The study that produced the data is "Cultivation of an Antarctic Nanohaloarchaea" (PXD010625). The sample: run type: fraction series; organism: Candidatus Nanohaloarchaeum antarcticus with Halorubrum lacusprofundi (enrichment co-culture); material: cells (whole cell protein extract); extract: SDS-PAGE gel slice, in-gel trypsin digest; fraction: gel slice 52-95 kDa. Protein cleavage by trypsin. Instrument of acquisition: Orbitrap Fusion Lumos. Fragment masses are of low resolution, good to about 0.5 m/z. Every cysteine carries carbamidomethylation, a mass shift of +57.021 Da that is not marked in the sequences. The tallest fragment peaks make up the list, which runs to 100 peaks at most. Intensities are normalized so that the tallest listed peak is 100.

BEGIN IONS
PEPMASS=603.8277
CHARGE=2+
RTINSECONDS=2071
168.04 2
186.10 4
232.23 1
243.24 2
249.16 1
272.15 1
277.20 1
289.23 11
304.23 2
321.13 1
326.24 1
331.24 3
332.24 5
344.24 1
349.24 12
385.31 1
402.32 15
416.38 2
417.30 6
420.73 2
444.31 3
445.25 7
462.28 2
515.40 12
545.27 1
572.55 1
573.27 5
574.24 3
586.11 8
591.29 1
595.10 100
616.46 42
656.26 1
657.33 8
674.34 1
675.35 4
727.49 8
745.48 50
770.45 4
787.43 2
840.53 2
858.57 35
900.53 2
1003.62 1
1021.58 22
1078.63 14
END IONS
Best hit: QGYLETIIGGR
Estimated probability: 99%
Competing matches: none
Modified residues: none
Theoretical neutral mass: 1205.6404 Da
Share of listed intensity explained: 87%
Bond coverage: 9 of 10
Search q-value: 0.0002
Precursor neutral mass: 1205.641 Da
Residues the ladder does not order: G10-R11
Marked peaks: 595.10 prec-H2O 2+, 745.48 y7, 616.46 y6, 858.57 y8, 1021.58 y9, 402.32 y4, 1078.63 y10, 515.40 y5, 349.24 b3, 289.23 y3, 727.49 y7-H2O, 445.25 b4-NH3, 332.24 b3-NH3, 573.27 b5-H2O, 675.35 b6-NH3, 186.10 b2, 331.24 b3-H2O, 444.31 b4-H2O, 168.04 b2-H2O, 787.43 b7-H2O, 900.53 b8-H2O, 674.34 b6-H2O, 591.29 b5, 232.23 y2